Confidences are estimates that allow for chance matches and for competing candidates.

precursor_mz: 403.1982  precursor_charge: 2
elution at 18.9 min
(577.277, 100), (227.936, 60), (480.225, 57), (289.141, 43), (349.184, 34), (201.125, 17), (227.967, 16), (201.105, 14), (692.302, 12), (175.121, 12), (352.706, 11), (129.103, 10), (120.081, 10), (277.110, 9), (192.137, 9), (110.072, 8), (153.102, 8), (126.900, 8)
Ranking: {"IDPMSSR": "99%"}
PTMs: none
Theoretical neutral mass: 804.3800 Da
Precursor error: +2.3 ppm
Intensity explained: 63%
Cleavages seen: 5 of 6
Protein's organism: Heterocephalus glaber
Interpreted peaks:
y_1	175.121
a_2	201.125
y_5^2	289.141
y_3	349.184
y_4	480.225
y_5	577.277
y_6	692.302

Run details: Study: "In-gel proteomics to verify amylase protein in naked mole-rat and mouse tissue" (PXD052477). The study's record names Mus musculus and Heterocephalus glaber. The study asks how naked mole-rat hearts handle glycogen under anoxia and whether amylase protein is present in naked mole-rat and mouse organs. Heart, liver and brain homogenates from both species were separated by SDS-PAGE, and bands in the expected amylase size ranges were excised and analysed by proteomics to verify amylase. Sample details: extract: in-gel tryptic digest. Peptides were produced with trypsin as the protease. Fragmentation was carried out by HCD, with Orbitrap Exploris 480 as the instrument.